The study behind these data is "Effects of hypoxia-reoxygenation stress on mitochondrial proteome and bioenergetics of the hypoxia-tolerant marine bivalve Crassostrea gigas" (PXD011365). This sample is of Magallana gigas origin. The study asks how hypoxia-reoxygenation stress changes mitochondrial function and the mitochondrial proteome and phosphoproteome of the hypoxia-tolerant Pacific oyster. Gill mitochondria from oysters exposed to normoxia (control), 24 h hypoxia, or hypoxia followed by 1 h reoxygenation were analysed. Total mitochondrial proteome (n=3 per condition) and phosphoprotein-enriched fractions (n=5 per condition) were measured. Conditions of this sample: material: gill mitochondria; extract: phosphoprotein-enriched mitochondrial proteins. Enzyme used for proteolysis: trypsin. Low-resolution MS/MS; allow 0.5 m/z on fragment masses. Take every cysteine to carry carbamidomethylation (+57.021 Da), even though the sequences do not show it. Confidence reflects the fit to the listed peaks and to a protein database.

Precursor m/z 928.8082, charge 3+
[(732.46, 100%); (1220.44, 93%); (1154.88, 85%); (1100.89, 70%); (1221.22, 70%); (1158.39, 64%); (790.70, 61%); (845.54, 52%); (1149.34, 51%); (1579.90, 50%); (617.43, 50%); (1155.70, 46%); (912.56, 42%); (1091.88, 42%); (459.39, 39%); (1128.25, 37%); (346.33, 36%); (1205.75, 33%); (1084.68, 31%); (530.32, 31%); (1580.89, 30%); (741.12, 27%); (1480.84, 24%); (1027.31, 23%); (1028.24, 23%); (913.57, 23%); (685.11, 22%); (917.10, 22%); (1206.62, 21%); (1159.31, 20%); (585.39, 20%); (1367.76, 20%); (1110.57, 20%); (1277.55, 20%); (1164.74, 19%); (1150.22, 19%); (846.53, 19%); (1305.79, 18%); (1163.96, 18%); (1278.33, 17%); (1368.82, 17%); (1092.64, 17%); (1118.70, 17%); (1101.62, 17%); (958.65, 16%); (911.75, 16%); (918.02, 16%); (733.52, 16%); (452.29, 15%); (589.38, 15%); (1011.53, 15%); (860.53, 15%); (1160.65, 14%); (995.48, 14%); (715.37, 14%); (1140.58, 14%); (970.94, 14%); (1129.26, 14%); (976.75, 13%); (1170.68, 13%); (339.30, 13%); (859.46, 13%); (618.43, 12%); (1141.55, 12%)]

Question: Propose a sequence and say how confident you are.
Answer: ELNIDPTEVENLLVSCILDSAINGR (99%)

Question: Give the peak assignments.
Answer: y3 at 346.33, y4 at 459.39, y5 at 530.32, y6 at 617.43, y7 at 732.46, y8 at 845.54, y9 at 958.65, y10 at 1118.70, y11 at 1205.75, y20^2+ at 1100.89, y21^2+ at 1158.39, b5 at 585.39, b8 at 912.56, b9 at 1011.53, b10 at 1140.58, b12 at 1367.76, b13 at 1480.84, b13^2+ at 741.12, b14 at 1579.90, b14^2+ at 790.70, b17^2+ at 970.94, b18^2+ at 1027.31, b19^2+ at 1084.68, b20^2+ at 1128.25, b21^2+ at 1163.96, b22^2+ at 1220.44, b23^2+ at 1277.55, b24^2+ at 1305.79, y7-NH3 at 715.37, y10-NH3 at 1101.62, b3-H2O at 339.30, b4-H2O at 452.29, b21-H2O^2+ at 1154.88, y6 13C at 618.43, y7 13C at 733.52, y8 13C at 846.53, b8 13C at 913.57, b10 13C at 1141.55, y11 13C at 1206.62, b12 13C at 1368.82, b14 13C at 1580.89